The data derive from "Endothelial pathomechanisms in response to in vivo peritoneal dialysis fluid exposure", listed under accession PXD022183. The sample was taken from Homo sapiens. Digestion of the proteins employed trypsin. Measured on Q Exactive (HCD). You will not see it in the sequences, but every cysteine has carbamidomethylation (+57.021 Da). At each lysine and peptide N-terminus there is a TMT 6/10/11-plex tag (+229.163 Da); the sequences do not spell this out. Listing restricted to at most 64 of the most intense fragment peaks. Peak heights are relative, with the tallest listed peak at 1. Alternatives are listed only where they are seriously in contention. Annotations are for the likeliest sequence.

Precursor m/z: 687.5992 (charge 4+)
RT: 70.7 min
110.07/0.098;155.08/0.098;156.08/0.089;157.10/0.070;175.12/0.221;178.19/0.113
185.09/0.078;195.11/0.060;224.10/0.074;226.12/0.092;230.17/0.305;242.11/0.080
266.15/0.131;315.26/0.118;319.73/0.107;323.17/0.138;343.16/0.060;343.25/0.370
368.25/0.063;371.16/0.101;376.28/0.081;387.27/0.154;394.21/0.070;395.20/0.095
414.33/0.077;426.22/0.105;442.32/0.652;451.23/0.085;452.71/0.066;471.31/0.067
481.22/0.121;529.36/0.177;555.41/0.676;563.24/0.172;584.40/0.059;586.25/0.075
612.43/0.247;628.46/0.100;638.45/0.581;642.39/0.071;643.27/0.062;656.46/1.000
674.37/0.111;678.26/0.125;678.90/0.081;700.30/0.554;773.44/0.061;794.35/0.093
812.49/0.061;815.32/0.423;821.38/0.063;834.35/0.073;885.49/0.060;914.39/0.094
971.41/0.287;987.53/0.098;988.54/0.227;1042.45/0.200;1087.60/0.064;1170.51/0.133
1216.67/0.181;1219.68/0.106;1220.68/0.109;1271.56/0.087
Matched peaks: b4+ = 656.46; b3+ = 555.41; b2+ = 442.32; b4-H2O+ = 638.45; y7+ = 700.30; y8+ = 815.32; b1+ = 343.25; whole tag = 230.17; y10+ = 971.41; y11+ = 1042.45; PPAG internal = 323.17; y13+ = 1170.51; PPA internal = 266.15; a1+ = 315.26; y4+ = 426.22; PSGE internal = 371.16; a4+ = 628.46; immonium H = 110.07; GP internal = 155.08; y9+ = 914.39; PAG internal = 226.12; y1+ = 156.08; y14+ = 1271.56; PPAGAG internal = 451.23; GPS internal = 242.11; PS internal = 185.09; a2+ = 414.33; y5+ = 586.25; GPS-H2O internal = 224.10; GV internal = 157.10; PPAGA internal = 394.21; y6+ = 643.27; PP internal = 195.11; AGVD internal = 343.16
ID: LVLTPPAGAGPSGETGAAGVDGGCGGRH [99%]
PTMs: only the fixed ones; Elemental formula: C112[13C]4H188N35[15N]O39S; Error: +0.6 ppm; Intensity explained: 68%; Bond coverage: 15 of 27; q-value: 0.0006; Protein match: Hormone-sensitive lipase (LIPE, Q05469); Residues the ladder does not order: P5-E14, G16-A17, G25-R27